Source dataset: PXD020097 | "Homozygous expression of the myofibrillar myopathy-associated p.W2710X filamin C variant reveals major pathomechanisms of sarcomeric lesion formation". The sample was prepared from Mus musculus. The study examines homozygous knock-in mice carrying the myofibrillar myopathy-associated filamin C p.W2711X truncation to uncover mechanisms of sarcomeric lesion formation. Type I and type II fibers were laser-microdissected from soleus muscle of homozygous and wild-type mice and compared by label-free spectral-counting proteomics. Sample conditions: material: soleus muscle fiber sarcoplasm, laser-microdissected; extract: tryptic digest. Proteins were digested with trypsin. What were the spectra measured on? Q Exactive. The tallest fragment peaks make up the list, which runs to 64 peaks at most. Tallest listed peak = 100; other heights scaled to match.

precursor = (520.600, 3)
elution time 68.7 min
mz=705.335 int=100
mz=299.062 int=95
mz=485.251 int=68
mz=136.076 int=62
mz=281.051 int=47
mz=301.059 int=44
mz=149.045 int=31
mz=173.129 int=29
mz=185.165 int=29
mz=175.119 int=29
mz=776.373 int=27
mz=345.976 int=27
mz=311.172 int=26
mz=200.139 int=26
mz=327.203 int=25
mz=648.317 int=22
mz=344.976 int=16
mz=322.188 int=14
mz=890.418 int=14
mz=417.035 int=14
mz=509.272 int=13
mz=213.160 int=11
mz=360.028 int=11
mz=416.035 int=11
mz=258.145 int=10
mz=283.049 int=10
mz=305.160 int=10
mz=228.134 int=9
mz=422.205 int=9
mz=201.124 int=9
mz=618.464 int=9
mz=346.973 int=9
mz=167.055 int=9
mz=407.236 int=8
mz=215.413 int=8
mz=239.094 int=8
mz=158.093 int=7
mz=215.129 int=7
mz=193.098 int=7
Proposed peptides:
* IVNLTENAGYYFR - near certain
Chemical formula: C72H106N18O21
Explained intensity: 49%
Backbone bonds with an ion: 9 of 12
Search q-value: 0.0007
Protein: Titin (Ttn, A2ASS6)
Order not shown by the fragments: I1-V2, L4-E6
What each peak is: 136.08 [imm(Y)], 158.09 [y1-NH3], 175.12 [y1], 185.17 [a2], 200.14 [int(NL-CO)], 213.16 [b2], 228.13 [int(NL)], 305.16 [y2-NH3], 322.19 [y2], 327.20 [b3], 485.25 [y3], 648.32 [y4], 705.34 [y5], 776.37 [y6], 890.42 [y7]